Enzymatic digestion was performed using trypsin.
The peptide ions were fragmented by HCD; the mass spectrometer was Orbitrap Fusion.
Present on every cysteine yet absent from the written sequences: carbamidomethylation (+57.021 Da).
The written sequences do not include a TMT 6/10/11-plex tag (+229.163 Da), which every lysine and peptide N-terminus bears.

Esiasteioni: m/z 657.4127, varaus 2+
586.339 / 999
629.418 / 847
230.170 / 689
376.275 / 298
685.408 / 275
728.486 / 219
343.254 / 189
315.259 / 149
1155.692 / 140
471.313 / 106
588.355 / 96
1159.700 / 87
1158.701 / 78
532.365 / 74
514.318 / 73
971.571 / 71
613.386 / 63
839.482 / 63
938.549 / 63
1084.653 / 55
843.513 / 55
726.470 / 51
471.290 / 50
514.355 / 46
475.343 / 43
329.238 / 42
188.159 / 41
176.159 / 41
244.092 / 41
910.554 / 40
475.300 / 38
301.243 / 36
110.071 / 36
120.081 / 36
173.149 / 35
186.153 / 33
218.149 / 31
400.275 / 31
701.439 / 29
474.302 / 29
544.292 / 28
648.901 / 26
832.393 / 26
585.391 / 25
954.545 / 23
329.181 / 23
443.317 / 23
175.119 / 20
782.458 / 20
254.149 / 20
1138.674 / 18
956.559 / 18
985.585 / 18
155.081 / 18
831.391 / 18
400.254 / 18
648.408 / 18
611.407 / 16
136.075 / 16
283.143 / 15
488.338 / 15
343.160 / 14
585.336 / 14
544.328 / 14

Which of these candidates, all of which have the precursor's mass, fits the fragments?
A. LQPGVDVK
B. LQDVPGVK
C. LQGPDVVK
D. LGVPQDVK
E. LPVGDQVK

The answer is B, LQDVPGVK. Matched b and y ions: 8 for A, 14 for B, 8 for C, 7 for D and 6 for E.

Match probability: 99%
Interpreted peaks: y(1) = 376.28 | y(2) = 475.34 | y(3) = 532.37 | y(4) = 629.42 | y(5) = 728.49 | y(6) = 843.51 | y(7) = 971.57 | b(1) = 343.25 | b(2) = 471.31 | b(3) = 586.34 | b(4) = 685.41 | b(5) = 782.46 | b(6) = 839.48 | b(7) = 938.55 | y(3)-18 = 514.36 | y(4)-18 = 611.41 | y(7)-17 = 954.55 | a(1) = 315.26 | a(2) = 443.32 | a(7) = 910.55 | prec-18(2+) = 648.41 | prec-17(2+) = 648.90 | internal PG = 155.08 | internal QD = 244.09 | internal VPG = 254.15 | internal QDV = 343.16 | whole tag = 230.17